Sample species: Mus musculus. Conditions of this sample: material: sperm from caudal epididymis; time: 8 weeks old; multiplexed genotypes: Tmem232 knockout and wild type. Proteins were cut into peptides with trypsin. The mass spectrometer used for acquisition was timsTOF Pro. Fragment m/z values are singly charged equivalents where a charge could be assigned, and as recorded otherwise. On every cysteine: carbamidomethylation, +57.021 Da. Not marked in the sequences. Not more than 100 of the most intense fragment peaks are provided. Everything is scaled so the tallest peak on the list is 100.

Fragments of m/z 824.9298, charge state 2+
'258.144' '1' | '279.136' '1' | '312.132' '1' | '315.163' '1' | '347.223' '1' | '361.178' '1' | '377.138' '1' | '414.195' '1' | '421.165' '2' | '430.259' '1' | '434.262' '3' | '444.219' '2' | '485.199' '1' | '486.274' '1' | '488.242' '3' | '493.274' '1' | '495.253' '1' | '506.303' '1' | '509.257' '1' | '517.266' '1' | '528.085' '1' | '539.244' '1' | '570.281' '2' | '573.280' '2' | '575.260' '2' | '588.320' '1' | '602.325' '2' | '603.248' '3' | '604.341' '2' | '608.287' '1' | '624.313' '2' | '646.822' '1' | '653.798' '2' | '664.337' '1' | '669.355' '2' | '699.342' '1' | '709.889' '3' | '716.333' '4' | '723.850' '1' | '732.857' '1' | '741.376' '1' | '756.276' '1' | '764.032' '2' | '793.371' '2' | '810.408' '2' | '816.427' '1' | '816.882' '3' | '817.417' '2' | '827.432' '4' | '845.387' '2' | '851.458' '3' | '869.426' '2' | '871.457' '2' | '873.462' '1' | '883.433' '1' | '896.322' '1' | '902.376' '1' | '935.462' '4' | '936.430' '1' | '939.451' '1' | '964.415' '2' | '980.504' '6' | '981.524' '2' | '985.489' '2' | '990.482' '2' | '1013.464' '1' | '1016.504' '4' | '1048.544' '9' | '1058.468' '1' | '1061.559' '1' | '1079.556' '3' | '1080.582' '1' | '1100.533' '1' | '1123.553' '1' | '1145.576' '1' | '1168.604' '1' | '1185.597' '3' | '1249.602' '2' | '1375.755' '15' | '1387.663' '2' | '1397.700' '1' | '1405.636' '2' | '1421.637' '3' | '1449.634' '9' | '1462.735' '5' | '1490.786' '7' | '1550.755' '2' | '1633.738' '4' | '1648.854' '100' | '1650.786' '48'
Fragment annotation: y3 347.223; y4 434.262; b6 570.281; y11++ 604.341; b7 669.355; prec-NH3++ 816.427; y8 851.458; b9 869.426; y9 980.504; b10 1016.504; y10-H2O 1061.559; y10 1079.556; y13 1375.755; b14-H2O 1397.700; y14 1490.786; prec 1648.854
Top hit: SADPAKVEAFQASLSK
Assignment confidence: very high
Formula: C72H117N19O25 | Explained intensity: 44% | Backbone bonds with an ion: 10 of 15 | Protein match: Phosphoglycerate kinase 2 (Pgk2, P09041) | Protein positions: 141-156 | Observed mass: 1647.845 Da | Stretches of unproven order: S1-A2, P4-A5, Q11-A12, L14-K16